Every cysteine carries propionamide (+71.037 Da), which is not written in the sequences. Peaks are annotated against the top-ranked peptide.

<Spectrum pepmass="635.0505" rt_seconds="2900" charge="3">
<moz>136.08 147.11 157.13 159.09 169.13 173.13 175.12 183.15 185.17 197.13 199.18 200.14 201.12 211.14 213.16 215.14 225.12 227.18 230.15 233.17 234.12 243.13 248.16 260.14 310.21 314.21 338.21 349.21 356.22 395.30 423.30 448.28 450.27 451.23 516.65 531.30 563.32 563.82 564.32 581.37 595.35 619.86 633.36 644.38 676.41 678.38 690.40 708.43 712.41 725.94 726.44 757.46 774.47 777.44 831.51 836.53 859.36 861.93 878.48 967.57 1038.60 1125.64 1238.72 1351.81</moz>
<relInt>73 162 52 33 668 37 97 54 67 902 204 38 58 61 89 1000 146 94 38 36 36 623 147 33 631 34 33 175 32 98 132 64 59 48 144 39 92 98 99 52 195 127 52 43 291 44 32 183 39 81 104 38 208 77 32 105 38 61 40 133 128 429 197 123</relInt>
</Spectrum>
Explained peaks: 215.14 a2, 197.13 internal PV, 169.13 internal PV-CO, 310.21 internal LPV, 243.13 b2, 1125.64 y10, 676.41 y12^2+, 774.47 y14^2+, 199.18 internal LL-CO, 1238.72 y11, 595.35 y5, 708.43 y6, 349.21 y3, 147.11 y1, 248.16 y2, 225.12 b2-H2O, 516.65 y14^3+, 967.57 y8, 423.30 internal LLPV, 1038.60 y9, 619.86 y11^2+, 1351.81 y12, 836.53 y7, 726.44 y13^2+ iso1, 563.82 y10^2+ iso1, 227.18 internal LL, 563.32 y10^2+, 213.16 internal VL, 725.94 y13^2+, 185.17 internal VL-CO, 448.28 y4, 211.14 internal LP, 201.12 internal IS, 183.15 internal LP-CO, 581.37 internal PVLISA, 230.15 y2-H2O, 173.13 internal IS-CO, 314.21 internal LIS, 260.14 internal MK, 338.21 b3-H2O, 356.22 b3
Best match: ELLPVLISAMKIFVTTK (99%)
Modifications: none | Chemical formula: C90H155N19O23S | Theoretical neutral mass: 1902.1264 Da | Bonds covered: 15 of 16 | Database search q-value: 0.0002 | Source protein: Vinculin (VCL, P18206) | Position in protein: 200-216 | Taxon: Homo sapiens | Measured neutral mass: 1902.130 Da | Order not shown by the fragments: E1-L2

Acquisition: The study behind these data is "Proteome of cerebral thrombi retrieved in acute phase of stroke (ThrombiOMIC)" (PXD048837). Sample origin: Homo sapiens. The enzyme used for digestion was trypsin. Fragmentation was carried out by HCD, with Q Exactive as the instrument.